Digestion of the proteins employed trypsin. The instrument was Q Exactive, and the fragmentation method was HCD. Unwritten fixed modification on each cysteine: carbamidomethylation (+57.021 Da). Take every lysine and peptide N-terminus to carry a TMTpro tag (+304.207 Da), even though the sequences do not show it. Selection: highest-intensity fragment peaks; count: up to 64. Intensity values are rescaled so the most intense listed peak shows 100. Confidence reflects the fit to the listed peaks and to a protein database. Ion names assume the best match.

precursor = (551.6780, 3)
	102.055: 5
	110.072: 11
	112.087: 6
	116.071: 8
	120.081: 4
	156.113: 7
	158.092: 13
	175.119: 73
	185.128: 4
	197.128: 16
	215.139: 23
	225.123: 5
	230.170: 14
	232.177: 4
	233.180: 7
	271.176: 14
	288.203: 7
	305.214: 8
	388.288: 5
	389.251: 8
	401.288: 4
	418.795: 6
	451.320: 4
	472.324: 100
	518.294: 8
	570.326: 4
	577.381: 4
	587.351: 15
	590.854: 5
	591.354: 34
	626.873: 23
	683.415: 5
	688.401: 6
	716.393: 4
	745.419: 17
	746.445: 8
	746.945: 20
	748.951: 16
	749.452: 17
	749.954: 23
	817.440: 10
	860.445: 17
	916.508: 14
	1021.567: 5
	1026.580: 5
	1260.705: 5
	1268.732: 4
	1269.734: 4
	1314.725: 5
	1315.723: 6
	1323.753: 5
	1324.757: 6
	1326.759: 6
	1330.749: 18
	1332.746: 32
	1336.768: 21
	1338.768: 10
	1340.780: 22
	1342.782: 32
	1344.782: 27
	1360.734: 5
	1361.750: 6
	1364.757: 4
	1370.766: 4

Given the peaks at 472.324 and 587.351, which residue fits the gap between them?
Taking the difference yields 115.027, in agreement with aspartate (D), residue mass 115.027.

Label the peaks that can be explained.
y1+ at 175.119 | y2+ at 288.203 | y3+ at 401.288 | y4+ at 472.324 | y5+ at 587.351 | y6+ at 716.393 | y7+ at 817.440 | y8+ at 916.508 | b2++ at 418.795 | b5++ at 591.354 | b6++ at 626.873 | b7++ at 683.415 | y1-NH3+ at 158.092 | y2-NH3+ at 271.176 | y5-NH3+ at 570.326 | imm. E at 102.055 | imm. R-NH3 at 112.087 | cleaved tag at 305.214

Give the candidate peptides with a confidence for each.
* KVTEDALIR [secure, 99%]

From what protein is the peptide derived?
2',5'-phosphodiesterase 12 (PDE12, Q6L8Q7), residues 288 to 296.

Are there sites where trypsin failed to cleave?
The number of missed sites is 1: after K1.

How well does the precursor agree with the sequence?
Taking 551.6779 as the calculated m/z, the error equals +0.2 ppm.